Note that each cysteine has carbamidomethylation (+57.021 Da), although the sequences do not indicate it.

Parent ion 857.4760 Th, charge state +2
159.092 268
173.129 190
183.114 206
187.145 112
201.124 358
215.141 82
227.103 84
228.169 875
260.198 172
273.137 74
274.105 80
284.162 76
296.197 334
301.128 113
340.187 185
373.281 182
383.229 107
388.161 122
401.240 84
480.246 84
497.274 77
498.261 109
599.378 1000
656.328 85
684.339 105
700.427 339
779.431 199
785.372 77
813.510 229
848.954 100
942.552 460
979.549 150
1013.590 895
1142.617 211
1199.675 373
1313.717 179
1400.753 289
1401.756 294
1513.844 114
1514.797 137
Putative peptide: VTLSNWAELTPELLK, 99%
Molecular formula: C79H128N18O24; Theoretical neutral mass: 1712.9349 Da; Error: +1.5 ppm; Protein match: Rhophilin associated tail protein 1 (ROPN1, F6VE27); Residues: 59-73; Organism: Equus caballus; Precursor neutral mass: 1712.937 Da; Order taken from the database: V1-T2, P11-E12, L14-K15
Marked peaks:
159.092 268 = Imm-W
173.129 190 = a2
183.114 206 = b2-H2O
187.145 112 = internal TL-CO
201.124 358 = b2
215.141 82 = internal TL
227.103 84 = internal PE
228.169 875 = none
260.198 172 = y2
273.137 74 = internal NW-CO
274.105 80 = none
284.162 76 = none
296.197 334 = b3-H2O
301.128 113 = internal NW
340.187 185 = internal PEL
373.281 182 = y3
383.229 107 = b4-H2O
388.161 122 = internal SNW
401.240 84 = b4
480.246 84 = none
497.274 77 = b5-H2O
498.261 109 = b5-NH3
599.378 1000 = y5
656.328 85 = none
684.339 105 = b6-NH3
700.427 339 = y6
779.431 199 = none
785.372 77 = none
813.510 229 = y7
848.954 100 = none
942.552 460 = y8
979.549 150 = none
1013.590 895 = y9
1142.617 211 = none
1199.675 373 = y10
1313.717 179 = y11
1400.753 289 = y12
1401.756 294 = y12 isotope
1513.844 114 = y13
1514.797 137 = none

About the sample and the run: Species sampled: Equus caballus. The proteins underwent trypsin digestion. Run on Q Exactive HF, fragmented with HCD.